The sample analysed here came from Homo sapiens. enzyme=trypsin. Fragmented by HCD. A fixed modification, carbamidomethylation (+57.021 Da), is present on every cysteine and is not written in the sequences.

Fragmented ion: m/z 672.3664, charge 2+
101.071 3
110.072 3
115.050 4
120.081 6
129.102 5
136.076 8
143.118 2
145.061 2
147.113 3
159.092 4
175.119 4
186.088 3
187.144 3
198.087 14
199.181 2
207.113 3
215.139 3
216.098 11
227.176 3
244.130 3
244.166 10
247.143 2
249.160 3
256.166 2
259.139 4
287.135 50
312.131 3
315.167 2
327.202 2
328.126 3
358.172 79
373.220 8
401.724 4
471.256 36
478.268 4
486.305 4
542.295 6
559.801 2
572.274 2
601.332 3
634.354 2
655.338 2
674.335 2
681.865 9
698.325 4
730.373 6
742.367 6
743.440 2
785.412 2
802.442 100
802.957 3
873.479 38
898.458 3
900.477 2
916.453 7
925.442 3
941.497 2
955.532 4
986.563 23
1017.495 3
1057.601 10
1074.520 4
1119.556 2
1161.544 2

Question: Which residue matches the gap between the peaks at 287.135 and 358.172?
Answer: Delta = 71.037; match: alanine (A) (residue mass 71.037).

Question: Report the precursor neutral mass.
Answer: 1342.718 Da, found by subtracting 1.00728 from the m/z and multiplying the difference by 2.

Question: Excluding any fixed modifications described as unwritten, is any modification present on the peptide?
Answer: Yes. Mods: carbamylation on the N-terminus.

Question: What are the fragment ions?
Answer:
m/z 175.119: y1 +R
m/z 634.354: y6
m/z 802.442: y8 +PA
m/z 401.724: y8^2
m/z 873.479: y9 +A
m/z 986.563: y10 +L
m/z 1057.601: y11 +A
m/z 145.061: b1 +(carb)-T
m/z 216.098: b2 +A
m/z 287.135: b3 +A
m/z 358.172: b4 +A
m/z 471.256: b5 +L
m/z 542.295: b6 +A
m/z 785.412: y8-NH3
m/z 198.087: b2-H2O
m/z 259.139: a3
m/z 187.144: int. LT-CO
m/z 215.139: int. LT
m/z 256.166: int. AAL
m/z 327.202: int. AAAL

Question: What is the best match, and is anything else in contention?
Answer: (carb)-TAAALAPASLTSAR, probability 99%

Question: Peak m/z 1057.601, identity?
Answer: Ion y11 is the peak at m/z 1057.601: the last 11 residues (ALAPASLTSAR), charge 1+.